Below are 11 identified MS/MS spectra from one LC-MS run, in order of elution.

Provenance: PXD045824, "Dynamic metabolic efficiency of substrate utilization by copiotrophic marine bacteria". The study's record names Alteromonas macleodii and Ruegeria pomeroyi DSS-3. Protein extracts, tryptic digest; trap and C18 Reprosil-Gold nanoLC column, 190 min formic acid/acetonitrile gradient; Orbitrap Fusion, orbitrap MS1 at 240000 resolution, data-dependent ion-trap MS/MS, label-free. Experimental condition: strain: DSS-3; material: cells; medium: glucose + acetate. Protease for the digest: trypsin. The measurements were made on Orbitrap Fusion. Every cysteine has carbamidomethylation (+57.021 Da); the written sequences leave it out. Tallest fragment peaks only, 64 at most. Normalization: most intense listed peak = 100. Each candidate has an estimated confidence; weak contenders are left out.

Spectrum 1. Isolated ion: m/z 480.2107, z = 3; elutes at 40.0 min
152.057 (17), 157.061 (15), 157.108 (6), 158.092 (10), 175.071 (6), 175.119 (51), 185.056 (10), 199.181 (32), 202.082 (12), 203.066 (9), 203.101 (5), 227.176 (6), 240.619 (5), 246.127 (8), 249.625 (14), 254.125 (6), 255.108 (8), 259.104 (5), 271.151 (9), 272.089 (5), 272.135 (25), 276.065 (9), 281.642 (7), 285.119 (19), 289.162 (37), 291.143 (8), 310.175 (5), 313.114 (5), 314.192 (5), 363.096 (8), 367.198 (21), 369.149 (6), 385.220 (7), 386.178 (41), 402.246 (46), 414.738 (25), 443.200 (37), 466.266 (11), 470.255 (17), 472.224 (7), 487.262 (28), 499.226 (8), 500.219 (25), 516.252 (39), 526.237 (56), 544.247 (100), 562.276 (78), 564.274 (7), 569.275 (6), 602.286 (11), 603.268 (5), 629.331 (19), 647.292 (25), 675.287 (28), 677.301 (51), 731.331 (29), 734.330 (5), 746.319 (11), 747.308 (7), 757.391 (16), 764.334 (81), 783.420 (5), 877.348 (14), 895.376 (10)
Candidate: RNDGTMSDCLNR [0.99]
Precursor mass error: +1.0 ppm
Cleavages seen: 10 of 11
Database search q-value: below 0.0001
Taxon: Ruegeria pomeroyi
Precursor neutral mass: 1437.610 Da
Peaks accounted for:
* 157.108 = y1-H2O
* 158.092 = y1-NH3
* 175.071 = SD-CO internal
* 175.119 = y1
* 185.056 = SD-H2O internal
* 203.066 = SD internal
* 254.125 = b2-NH3
* 271.151 = b2
* 272.135 = y2-NH3
* 276.065 = DC internal
* 281.642 = y4^2+
* 289.162 = y2
* 363.096 = SDC internal
* 369.149 = b3-NH3
* 385.220 = y3-NH3
* 386.178 = b3
* 402.246 = y3
* 443.200 = b4
* 516.252 = a5
* 526.237 = b5-H2O
* 544.247 = b5
* 562.276 = y4
* 647.292 = a6
* 675.287 = b6
* 677.301 = y5
* 746.319 = y6-H2O
* 747.308 = y6-NH3
* 764.334 = y6
* 877.348 = b8
* 895.376 = y7

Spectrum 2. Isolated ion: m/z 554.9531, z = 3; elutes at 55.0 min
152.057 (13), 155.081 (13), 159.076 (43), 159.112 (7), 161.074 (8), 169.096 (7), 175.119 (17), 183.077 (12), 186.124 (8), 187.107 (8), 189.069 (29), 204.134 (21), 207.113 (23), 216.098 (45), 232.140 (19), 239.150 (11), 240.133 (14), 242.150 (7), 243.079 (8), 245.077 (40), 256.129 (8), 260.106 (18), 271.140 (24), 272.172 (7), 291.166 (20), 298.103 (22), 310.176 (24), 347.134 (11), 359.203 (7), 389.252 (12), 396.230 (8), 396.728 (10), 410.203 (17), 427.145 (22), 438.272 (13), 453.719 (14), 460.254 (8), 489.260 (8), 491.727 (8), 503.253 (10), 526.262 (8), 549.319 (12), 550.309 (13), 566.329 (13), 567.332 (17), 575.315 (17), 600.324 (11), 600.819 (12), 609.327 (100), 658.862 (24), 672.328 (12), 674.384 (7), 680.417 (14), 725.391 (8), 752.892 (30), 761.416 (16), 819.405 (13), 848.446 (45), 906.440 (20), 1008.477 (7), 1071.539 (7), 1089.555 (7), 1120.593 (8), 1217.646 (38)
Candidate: SAGMVPTIRQETTSGK [0.90]
Precursor mass error: -1.9 ppm
Cleavages seen: 7 of 15
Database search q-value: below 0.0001
Taxon: Ruegeria pomeroyi
Precursor neutral mass: 1661.837 Da
Peaks accounted for:
* 159.076 = b2
* 186.124 = y2-H2O
* 187.107 = y2-NH3
* 204.134 = y2
* 216.098 = b3
* 260.106 = AGM internal
* 291.166 = y3
* 347.134 = b4
* 600.324 = y11-H2O^2+
* 600.819 = y11-NH3^2+
* 609.327 = y11^2+
* 658.862 = y12^2+
* 725.391 = PTIRQE internal
* 752.892 = y14^2+
* 1120.593 = y10
* 1217.646 = y11

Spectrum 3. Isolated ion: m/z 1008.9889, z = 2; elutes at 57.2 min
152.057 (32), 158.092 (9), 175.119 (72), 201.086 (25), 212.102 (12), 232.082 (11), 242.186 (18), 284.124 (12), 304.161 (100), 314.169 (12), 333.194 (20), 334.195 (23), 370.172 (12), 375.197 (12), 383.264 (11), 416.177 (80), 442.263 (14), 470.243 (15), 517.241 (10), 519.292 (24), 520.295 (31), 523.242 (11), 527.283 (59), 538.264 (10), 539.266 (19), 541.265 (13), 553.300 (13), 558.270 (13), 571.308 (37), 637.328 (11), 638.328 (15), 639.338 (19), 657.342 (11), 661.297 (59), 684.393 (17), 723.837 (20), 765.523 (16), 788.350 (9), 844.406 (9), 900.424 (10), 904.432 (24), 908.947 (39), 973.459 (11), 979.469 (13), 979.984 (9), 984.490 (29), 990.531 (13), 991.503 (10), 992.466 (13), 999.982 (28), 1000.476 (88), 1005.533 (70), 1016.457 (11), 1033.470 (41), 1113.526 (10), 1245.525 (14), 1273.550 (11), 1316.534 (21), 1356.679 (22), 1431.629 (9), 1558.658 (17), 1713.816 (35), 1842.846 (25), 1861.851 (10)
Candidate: AELKEIANDESRPMEER [0.99]
Precursor mass error: +2.5 ppm
Cleavages seen: 11 of 16
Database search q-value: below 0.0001
Taxon: Ruegeria pomeroyi
Precursor neutral mass: 2015.963 Da
Peaks accounted for:
* 158.092 = y1-NH3
* 175.119 = y1
* 201.086 = b2
* 242.186 = LK internal
* 304.161 = y2
* 314.169 = b3
* 416.177 = y3-NH3
* 442.263 = b4
* 517.241 = y8^2+
* 553.300 = b5-H2O
* 571.308 = b5
* 661.297 = y5
* 684.393 = b6
* 723.837 = y12^2+
* 788.350 = y13^2+
* 900.424 = y15-NH3^2+
* 904.432 = y7
* 908.947 = y15^2+
* 973.459 = y16^2+
* 984.490 = b9
* 999.982 = precursor-H2O^2+
* 1000.476 = precursor-NH3^2+
* 1016.457 = y8-NH3
* 1033.470 = y8
* 1113.526 = b10
* 1245.525 = y10-NH3
* 1316.534 = y11-NH3
* 1356.679 = b12
* 1558.658 = y13-NH3
* 1713.816 = b15
* 1842.846 = b16

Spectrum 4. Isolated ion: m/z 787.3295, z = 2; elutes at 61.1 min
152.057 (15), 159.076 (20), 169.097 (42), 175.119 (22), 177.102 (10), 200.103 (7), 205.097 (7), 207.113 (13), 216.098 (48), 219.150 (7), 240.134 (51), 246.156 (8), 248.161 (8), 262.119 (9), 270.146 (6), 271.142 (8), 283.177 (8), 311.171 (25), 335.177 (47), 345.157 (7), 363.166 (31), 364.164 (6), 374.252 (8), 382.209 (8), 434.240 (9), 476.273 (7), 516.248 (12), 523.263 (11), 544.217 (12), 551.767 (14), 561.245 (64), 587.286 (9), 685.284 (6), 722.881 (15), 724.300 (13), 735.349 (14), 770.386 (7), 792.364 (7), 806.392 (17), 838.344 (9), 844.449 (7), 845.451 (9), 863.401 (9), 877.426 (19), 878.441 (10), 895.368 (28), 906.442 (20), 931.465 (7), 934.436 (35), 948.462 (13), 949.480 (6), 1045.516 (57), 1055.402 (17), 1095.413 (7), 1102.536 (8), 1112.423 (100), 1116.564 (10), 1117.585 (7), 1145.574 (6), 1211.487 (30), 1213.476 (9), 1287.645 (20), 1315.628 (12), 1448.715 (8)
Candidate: TGGFVGCGNYPECR [0.99]
Precursor mass error: -0.3 ppm
Cleavages seen: 10 of 13
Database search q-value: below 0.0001
Taxon: Ruegeria pomeroyi
Precursor neutral mass: 1572.644 Da
Peaks accounted for:
* 159.076 = b2
* 175.119 = y1
* 216.098 = b3
* 262.119 = GGF internal
* 345.157 = b4-H2O
* 363.166 = b4
* 544.217 = y4-NH3
* 561.245 = y4
* 724.300 = y5
* 838.344 = y6
* 895.368 = y7
* 1055.402 = y8
* 1112.423 = y9
* 1211.487 = y10

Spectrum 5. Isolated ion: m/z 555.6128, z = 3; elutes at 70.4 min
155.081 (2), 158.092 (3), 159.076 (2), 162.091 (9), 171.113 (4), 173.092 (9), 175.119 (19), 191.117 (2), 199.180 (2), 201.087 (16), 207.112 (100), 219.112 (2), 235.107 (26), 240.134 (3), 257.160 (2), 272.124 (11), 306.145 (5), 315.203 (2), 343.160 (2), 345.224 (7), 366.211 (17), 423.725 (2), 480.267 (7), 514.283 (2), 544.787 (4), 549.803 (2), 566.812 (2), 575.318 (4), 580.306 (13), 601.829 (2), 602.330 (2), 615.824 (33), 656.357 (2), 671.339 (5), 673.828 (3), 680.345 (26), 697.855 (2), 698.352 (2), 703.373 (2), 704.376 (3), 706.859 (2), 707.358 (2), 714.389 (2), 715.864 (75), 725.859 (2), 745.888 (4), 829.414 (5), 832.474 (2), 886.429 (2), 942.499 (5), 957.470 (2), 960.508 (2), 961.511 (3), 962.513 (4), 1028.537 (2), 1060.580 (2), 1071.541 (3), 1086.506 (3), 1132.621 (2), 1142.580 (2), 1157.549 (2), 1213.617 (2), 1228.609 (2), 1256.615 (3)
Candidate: SFAEAAELDRTEAVR [0.99]
Precursor mass error: +0.0 ppm
Cleavages seen: 11 of 14
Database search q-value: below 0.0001
Taxon: Ruegeria pomeroyi
Precursor neutral mass: 1663.817 Da
Peaks accounted for:
* 158.092 = y1-NH3
* 171.113 = AV internal
* 173.092 = AE-CO internal
* 175.119 = y1
* 191.117 = FA-CO internal
* 201.087 = AE internal
* 207.112 = a2
* 219.112 = FA internal
* 235.107 = b2
* 257.160 = y2-NH3
* 272.124 = AEA internal
* 306.145 = b3
* 343.160 = AEAA internal
* 345.224 = y3
* 366.211 = y6^2+
* 423.725 = y7^2+
* 480.267 = y8^2+
* 544.787 = y9^2+
* 575.318 = y5
* 580.306 = y10^2+
* 615.824 = y11^2+
* 671.339 = y12-H2O^2+
* 680.345 = y12^2+
* 706.859 = y13-H2O^2+
* 707.358 = y13-NH3^2+
* 714.389 = y6-NH3
* 715.864 = y13^2+
* 829.414 = y7-NH3
* 942.499 = y8-NH3
* 1071.541 = y9-NH3
* 1142.580 = y10-NH3
* 1213.617 = y11-NH3

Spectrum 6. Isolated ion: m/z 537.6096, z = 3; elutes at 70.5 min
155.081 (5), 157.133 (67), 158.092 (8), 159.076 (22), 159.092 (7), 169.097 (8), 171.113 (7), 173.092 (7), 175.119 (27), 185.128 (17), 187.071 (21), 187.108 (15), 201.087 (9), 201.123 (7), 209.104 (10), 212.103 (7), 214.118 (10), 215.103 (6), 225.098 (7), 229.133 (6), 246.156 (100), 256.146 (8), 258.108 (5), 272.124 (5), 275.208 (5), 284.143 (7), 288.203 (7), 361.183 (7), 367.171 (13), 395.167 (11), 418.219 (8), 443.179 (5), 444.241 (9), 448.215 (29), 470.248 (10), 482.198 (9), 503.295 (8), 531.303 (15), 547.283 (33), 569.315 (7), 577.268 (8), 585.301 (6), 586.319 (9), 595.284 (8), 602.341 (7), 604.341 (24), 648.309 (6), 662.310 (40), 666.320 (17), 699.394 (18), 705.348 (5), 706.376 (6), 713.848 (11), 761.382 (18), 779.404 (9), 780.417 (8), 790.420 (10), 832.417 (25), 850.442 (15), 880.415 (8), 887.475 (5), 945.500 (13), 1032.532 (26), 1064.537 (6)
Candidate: ALGEAHSLAVDVSDAR [0.99]
Precursor mass error: +0.6 ppm
Cleavages seen: 12 of 15
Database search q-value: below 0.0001
Taxon: Ruegeria pomeroyi
Precursor neutral mass: 1609.807 Da
Peaks accounted for:
* 157.133 = a2
* 158.092 = y1-NH3
* 159.076 = GE-CO internal
* 169.097 = VS-H2O internal
* 171.113 = LG internal
* 173.092 = EA-CO internal
* 175.119 = y1
* 185.128 = b2
* 187.071 = GE internal
* 187.108 = VS internal
* 201.087 = EA internal
* 201.123 = SL internal
* 209.104 = AH internal
* 215.103 = VD internal
* 225.098 = HS internal
* 246.156 = y2
* 258.108 = GEA internal
* 361.183 = y3
* 395.167 = GEAH internal
* 448.215 = y4
* 547.283 = y5
* 585.301 = y11^2+
* 648.309 = b7-H2O
* 662.310 = y6
* 666.320 = b7
* 713.848 = y14^2+
* 761.382 = y7
* 779.404 = b8
* 832.417 = y8
* 850.442 = b9
* 945.500 = y9
* 1032.532 = y10
* 1064.537 = b11

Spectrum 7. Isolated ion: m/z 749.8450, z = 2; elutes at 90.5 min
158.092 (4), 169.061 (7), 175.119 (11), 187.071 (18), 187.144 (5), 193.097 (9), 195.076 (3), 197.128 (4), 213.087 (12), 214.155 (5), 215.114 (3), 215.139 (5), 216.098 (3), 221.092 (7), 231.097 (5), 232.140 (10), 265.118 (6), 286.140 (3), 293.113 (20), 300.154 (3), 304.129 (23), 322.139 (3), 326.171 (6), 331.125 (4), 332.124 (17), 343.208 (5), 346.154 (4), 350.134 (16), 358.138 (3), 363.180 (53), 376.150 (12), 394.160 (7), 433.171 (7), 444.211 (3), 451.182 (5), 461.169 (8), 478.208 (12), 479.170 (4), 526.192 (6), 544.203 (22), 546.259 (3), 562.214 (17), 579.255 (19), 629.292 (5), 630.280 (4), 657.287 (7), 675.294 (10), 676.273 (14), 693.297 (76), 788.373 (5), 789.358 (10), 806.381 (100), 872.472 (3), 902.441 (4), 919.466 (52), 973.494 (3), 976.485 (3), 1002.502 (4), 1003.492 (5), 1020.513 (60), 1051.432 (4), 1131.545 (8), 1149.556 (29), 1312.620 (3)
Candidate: EGYETLLNTDMGR [0.99]
Precursor mass error: -1.0 ppm
Cleavages seen: 9 of 12
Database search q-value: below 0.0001
Taxon: Ruegeria pomeroyi
Precursor neutral mass: 1497.675 Da
Peaks accounted for:
* 158.092 = y1-NH3
* 169.061 = b2-H2O
* 175.119 = y1
* 187.071 = b2
* 187.144 = TL-CO internal
* 193.097 = GY-CO internal
* 197.128 = TL-H2O internal
* 213.087 = ET-H2O internal
* 215.114 = y2-NH3
* 215.139 = TL internal
* 216.098 = NT internal
* 221.092 = GY internal
* 231.097 = ET internal
* 232.140 = y2
* 265.118 = YE-CO internal
* 293.113 = YE internal
* 322.139 = a3
* 331.125 = NTD internal
* 332.124 = b3-H2O
* 346.154 = y3-NH3
* 350.134 = b3
* 363.180 = y3
* 376.150 = YET-H2O internal
* 394.160 = YET internal
* 444.211 = LNTD internal
* 451.182 = GYET internal
* 461.169 = b4-H2O
* 478.208 = y4
* 562.214 = b5-H2O
* 579.255 = y5
* 675.294 = b6-H2O
* 676.273 = y6-NH3
* 789.358 = y7-NH3
* 919.466 = y8
* 1002.502 = y9-H2O
* 1020.513 = y9
* 1131.545 = y10-H2O
* 1149.556 = y10
* 1312.620 = y11

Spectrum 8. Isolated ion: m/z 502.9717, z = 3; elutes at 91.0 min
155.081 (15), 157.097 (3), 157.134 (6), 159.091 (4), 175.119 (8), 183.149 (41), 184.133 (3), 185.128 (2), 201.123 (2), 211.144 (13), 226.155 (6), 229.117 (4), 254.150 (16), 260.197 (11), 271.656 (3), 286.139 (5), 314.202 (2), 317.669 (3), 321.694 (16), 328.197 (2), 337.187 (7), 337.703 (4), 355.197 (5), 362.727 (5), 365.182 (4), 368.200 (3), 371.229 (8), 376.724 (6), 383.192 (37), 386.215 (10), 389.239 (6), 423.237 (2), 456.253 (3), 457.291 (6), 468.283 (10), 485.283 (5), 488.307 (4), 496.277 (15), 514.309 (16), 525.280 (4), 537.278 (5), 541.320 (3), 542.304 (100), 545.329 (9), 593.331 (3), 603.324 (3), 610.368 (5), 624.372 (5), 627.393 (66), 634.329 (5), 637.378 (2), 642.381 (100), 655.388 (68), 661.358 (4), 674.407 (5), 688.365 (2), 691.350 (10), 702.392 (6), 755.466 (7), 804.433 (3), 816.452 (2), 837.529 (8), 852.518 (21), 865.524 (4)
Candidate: RAGTVGLPLPGVELK [0.99]
Precursor mass error: +0.2 ppm
Cleavages seen: 10 of 14
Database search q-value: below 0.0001
Taxon: Ruegeria pomeroyi
Precursor neutral mass: 1505.893 Da
Peaks accounted for:
* 155.081 = PG internal
* 157.097 = VG internal
* 183.149 = LP-CO internal
* 201.123 = TV internal
* 211.144 = LP internal
* 229.117 = VE internal
* 254.150 = PGV internal
* 260.197 = y2
* 271.656 = b6^2+
* 286.139 = GVE internal
* 321.694 = y6^2+
* 328.197 = b7^2+
* 368.200 = b4-H2O
* 371.229 = y3-H2O
* 376.724 = b8^2+
* 383.192 = PGVE internal
* 386.215 = b4
* 389.239 = y3
* 457.291 = a5
* 485.283 = b5
* 488.307 = y4
* 496.277 = PGVEL internal
* 514.309 = a6
* 525.280 = b6-NH3
* 542.304 = b6
* 545.329 = y5
* 593.331 = PLPGVE internal
* 624.372 = y6-H2O
* 627.393 = a7
* 637.378 = b7-H2O
* 642.381 = y6
* 655.388 = b7
* 755.466 = y7
* 837.529 = a9
* 852.518 = y8
* 865.524 = b9
Looks chimeric with: AIDRFVIGPNTFR, charge 3, m/z 502.61; its peaks: y1 175.119, b2 185.128, y3 423.237, b4 456.253, y4 537.278, b5 603.324, y5 634.329, y6 691.350, b6 702.392, y7 804.433

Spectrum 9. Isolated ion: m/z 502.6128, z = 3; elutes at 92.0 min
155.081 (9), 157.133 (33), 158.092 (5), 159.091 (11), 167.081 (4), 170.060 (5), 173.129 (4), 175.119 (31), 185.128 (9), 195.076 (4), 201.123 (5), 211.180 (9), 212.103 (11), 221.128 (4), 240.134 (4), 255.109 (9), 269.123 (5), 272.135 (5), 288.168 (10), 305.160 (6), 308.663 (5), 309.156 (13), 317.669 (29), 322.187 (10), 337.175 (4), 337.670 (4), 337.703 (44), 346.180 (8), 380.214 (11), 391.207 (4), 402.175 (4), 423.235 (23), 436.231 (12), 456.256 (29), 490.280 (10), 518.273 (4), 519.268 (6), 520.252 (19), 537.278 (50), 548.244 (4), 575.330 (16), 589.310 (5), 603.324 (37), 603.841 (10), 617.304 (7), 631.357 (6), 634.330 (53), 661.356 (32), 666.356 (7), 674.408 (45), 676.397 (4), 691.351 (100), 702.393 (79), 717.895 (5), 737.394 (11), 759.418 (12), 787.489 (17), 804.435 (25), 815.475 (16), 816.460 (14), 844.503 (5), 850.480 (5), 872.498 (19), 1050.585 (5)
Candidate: AIDRFVIGPNTFR [0.99]
Precursor mass error: +1.0 ppm
Cleavages seen: 12 of 12
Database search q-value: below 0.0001
Taxon: Ruegeria pomeroyi
Precursor neutral mass: 1504.817 Da
Peaks accounted for:
* 155.081 = GP internal
* 157.133 = a2
* 158.092 = y1-NH3
* 175.119 = y1
* 185.128 = b2
* 212.103 = PN internal
* 269.123 = GPN internal
* 272.135 = DR internal
* 305.160 = y2-NH3
* 308.663 = y5-H2O^2+
* 309.156 = y5-NH3^2+
* 317.669 = y5^2+
* 322.187 = y2
* 337.175 = y6-H2O^2+
* 337.670 = y6-NH3^2+
* 346.180 = y6^2+
* 423.235 = y3
* 456.256 = b4
* 518.273 = DRFV internal
* 519.268 = y4-H2O
* 520.252 = y4-NH3
* 537.278 = y4
* 575.330 = a5
* 603.324 = b5
* 603.841 = y10^2+
* 617.304 = y5-NH3
* 634.330 = y5
* 661.356 = y11^2+
* 666.356 = b12^2+
* 691.351 = y6
* 702.393 = b6
* 717.895 = y12^2+
* 804.435 = y7
* 815.475 = b7
* 844.503 = a8
* 872.498 = b8

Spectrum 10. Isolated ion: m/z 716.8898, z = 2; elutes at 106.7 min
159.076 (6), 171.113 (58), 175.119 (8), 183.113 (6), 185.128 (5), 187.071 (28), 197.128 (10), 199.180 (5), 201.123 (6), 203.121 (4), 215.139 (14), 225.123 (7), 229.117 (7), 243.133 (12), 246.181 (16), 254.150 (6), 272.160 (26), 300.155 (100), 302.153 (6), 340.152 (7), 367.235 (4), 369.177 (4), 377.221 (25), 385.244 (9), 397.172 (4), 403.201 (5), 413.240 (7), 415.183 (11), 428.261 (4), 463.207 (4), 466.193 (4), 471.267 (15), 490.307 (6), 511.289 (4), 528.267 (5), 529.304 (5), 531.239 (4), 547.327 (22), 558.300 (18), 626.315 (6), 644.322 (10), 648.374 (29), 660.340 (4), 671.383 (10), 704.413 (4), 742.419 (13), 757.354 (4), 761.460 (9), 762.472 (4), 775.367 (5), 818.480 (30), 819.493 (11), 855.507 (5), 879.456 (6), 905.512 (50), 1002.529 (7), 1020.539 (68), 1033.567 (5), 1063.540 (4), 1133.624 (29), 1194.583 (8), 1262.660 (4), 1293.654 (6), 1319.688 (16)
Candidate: LGELDSGLTGLMVK [0.99]
Precursor mass error: +0.5 ppm
Cleavages seen: 12 of 13
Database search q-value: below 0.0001
Taxon: Ruegeria pomeroyi
Precursor neutral mass: 1431.765 Da
Peaks accounted for:
* 159.076 = TG internal
* 171.113 = b2
* 187.071 = GE internal
* 197.128 = LT-H2O internal
* 201.123 = LD-CO internal
* 215.139 = LT internal
* 225.123 = EL-H2O internal
* 229.117 = LD internal
* 243.133 = EL internal
* 246.181 = y2
* 272.160 = a3
* 300.155 = b3
* 302.153 = GLM internal
* 377.221 = y3
* 385.244 = a4
* 403.201 = TGLM internal
* 413.240 = b4
* 415.183 = GELD internal
* 490.307 = y4
* 528.267 = b5
* 547.327 = y5
* 648.374 = y6
* 761.460 = y7
* 818.480 = y8
* 905.512 = y9
* 1002.529 = y10-H2O
* 1020.539 = y10
* 1133.624 = y11
* 1262.660 = y12
* 1319.688 = y13
Looks chimeric with: LLETGHLDPSMVIALSGPAAR, charge 3, m/z 716.72; its peaks: y1 175.119, y5 471.267, y6 558.300, y7 671.383, y8 742.419, y9 855.507, b8 879.456, b10 1063.540, b11 1194.583, b12 1293.654

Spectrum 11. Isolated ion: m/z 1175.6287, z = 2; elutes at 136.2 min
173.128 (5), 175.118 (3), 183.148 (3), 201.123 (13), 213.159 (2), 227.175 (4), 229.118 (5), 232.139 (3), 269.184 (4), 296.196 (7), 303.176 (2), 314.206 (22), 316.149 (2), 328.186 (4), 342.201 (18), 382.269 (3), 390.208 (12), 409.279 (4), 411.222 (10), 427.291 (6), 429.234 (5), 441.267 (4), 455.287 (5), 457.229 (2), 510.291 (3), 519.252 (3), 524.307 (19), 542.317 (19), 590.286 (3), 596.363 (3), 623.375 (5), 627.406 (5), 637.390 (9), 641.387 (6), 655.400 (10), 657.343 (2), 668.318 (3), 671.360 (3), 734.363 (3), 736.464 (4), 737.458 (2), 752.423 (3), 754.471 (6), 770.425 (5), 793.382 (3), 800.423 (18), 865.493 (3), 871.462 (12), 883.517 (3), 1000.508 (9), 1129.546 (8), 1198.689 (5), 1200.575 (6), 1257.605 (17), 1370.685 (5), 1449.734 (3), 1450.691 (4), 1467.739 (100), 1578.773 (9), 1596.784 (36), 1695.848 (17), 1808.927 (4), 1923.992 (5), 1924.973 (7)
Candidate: SLLLDLVEPLGAEEAPLAESAGR [0.99]
Precursor mass error: +0.0 ppm
Cleavages seen: 20 of 22
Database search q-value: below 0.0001
Taxon: Ruegeria pomeroyi
Precursor neutral mass: 2349.243 Da
Peaks accounted for:
* 173.128 = a2
* 175.118 = y1
* 201.123 = b2
* 213.159 = LV internal
* 227.175 = LL internal
* 229.118 = LD internal
* 232.139 = y2
* 296.196 = b3-H2O
* 303.176 = y3
* 314.206 = b3
* 328.186 = DLV internal
* 342.201 = LLD internal
* 390.208 = y4
* 409.279 = b4-H2O
* 411.222 = EAPL internal
* 427.291 = b4
* 441.267 = LDLV internal
* 455.287 = LLLD internal
* 457.229 = DLVE internal
* 519.252 = y5
* 524.307 = b5-H2O
* 542.317 = b5
* 590.286 = y6
* 627.406 = a6
* 637.390 = b6-H2O
* 655.400 = b6
* 736.464 = b7-H2O
* 754.471 = b7
* 800.423 = y8
* 865.493 = b8-H2O
* 871.462 = y9
* 883.517 = b8
* 1000.508 = y10
* 1129.546 = y11
* 1200.575 = y12
* 1257.605 = y13
* 1370.685 = y14
* 1449.734 = y15-H2O
* 1467.739 = y15
* 1578.773 = y16-H2O
* 1596.784 = y16
* 1695.848 = y17
* 1808.927 = y18